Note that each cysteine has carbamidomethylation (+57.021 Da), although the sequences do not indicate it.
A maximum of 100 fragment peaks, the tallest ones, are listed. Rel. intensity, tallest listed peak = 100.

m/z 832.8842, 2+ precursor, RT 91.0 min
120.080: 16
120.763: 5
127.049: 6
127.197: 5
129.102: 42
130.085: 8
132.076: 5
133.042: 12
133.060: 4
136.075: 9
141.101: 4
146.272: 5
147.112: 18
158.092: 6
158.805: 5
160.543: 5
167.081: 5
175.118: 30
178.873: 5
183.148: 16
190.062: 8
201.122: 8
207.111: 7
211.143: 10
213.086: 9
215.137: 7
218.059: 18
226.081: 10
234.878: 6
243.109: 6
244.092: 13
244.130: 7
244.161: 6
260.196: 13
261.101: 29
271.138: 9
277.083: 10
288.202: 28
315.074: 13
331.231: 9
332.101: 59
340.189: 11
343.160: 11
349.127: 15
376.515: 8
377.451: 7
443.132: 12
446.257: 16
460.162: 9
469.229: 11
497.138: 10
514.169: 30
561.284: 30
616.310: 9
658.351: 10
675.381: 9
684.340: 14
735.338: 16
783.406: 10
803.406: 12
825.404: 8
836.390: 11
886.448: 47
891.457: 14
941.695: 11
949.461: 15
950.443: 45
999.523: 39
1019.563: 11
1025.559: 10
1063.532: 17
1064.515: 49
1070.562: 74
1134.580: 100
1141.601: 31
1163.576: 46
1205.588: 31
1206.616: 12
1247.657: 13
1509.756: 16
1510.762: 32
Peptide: CGNQAAIM[Oxidation]ELDDALK
Certainty: 0.99
Also possible: nothing close
Formula: C67H113N19O26S2
Precursor mass error: -0.4 ppm
Protein's organism: Mytilus edulis
Measured neutral mass: 1663.754 Da
Ions assigned: y1-18 at 129.10, y1-17 at 130.09, a1 at 133.04, y1 at 147.11, a2 at 190.06, b2 at 218.06, y2 at 260.20, int QAA at 271.14, b3-17 at 315.07, y3 at 331.23, b3 at 332.10, b4-17 at 443.13, y4 at 446.26, b4 at 460.16, b5-17 at 514.17, y5 at 561.28, y7 at 803.41, y8-64 at 886.45, y8 at 950.44, y9-64 at 999.52, y9 at 1063.53, y10-64 at 1070.56, y10 at 1134.58, y11-64 at 1141.60, y11 at 1205.59

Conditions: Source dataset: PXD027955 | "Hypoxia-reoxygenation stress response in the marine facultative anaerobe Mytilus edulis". This sample is of Mytilus edulis origin. Digestion protease: trypsin. MS used: Q Exactive.